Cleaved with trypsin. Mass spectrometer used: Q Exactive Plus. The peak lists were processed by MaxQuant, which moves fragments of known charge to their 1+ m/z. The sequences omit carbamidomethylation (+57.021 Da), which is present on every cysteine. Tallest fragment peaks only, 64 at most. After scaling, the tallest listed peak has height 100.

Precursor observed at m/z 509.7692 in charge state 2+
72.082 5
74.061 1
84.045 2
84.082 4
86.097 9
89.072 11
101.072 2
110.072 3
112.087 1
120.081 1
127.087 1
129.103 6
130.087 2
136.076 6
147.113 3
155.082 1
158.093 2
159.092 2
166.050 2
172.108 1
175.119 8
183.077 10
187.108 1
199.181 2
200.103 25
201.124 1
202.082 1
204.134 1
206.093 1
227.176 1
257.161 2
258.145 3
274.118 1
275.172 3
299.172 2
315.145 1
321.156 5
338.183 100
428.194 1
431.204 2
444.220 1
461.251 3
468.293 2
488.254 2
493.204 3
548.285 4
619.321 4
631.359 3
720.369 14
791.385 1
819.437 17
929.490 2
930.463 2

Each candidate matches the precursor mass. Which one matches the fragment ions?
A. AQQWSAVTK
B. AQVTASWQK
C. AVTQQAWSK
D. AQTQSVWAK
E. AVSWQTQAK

Candidate B. Matching the b and y ions to the spectrum gives 3 for A, 9 for B, 2 for C, 3 for D and 3 for E.

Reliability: 0.99
Peak assignments:
b2: 200.103
y7: 819.437
y6: 720.369
b2-NH3: 183.077
y1-H2O: 129.103
imm V: 72.082
y5: 619.321
imm K-NH3: 84.082
y4: 548.285
y2: 275.172
y3: 461.251
y1: 147.113
y2-NH3: 258.145
y8-NH3: 930.463
y8-H2O: 929.490
imm Q-NH3: 84.045
b3: 299.172
imm Q: 101.072
y1-NH3: 130.087
imm W: 159.092
y2-H2O: 257.161
imm T: 74.061
a2: 172.108